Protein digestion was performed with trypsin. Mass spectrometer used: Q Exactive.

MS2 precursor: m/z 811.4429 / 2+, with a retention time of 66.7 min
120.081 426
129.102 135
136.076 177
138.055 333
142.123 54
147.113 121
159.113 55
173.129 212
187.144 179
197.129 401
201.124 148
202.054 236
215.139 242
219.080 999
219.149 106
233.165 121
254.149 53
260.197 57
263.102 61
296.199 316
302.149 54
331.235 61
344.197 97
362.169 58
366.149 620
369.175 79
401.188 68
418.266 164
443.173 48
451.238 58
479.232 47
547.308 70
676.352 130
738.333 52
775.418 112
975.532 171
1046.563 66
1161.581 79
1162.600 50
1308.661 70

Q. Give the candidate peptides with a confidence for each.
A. LTVFDASLVEESALK
Reliability: 0.99

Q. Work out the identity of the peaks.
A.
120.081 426 imm. F
129.102 135 y1-H2O
136.076 177 unassigned
138.055 333 unassigned
142.123 54 unassigned
147.113 121 y1
159.113 55 unassigned
173.129 212 TV-CO internal
187.144 179 a2
197.129 401 b2-H2O
201.124 148 TV internal
202.054 236 unassigned
215.139 242 b2
219.080 999 unassigned
219.149 106 unassigned
233.165 121 unassigned
254.149 53 unassigned
260.197 57 y2
263.102 61 FD internal
296.199 316 b3-H2O
302.149 54 unassigned
331.235 61 y3
344.197 97 unassigned
362.169 58 VFD internal
366.149 620 unassigned
369.175 79 unassigned
401.188 68 unassigned
418.266 164 y4
443.173 48 unassigned
451.238 58 unassigned
479.232 47 unassigned
547.308 70 y5
676.352 130 y6
738.333 52 unassigned
775.418 112 y7
975.532 171 y9
1046.563 66 y10
1161.581 79 unassigned
1162.600 50 unassigned
1308.661 70 y12

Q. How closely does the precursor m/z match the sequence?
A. From the calculated m/z, 811.4378, an error of +6.3 ppm follows.

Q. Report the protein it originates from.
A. PTS system N-acetylmuramic acid-specific EIIBC component (FUT82_04560, A0A0B7GU05, Treponema phagedenis), residues 32 to 46.

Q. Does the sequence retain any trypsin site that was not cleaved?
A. No, none.

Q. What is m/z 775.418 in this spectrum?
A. The ion y7 gives the peak at m/z 775.418; it corresponds to the last 7 residues (VEESALK), charge 1+.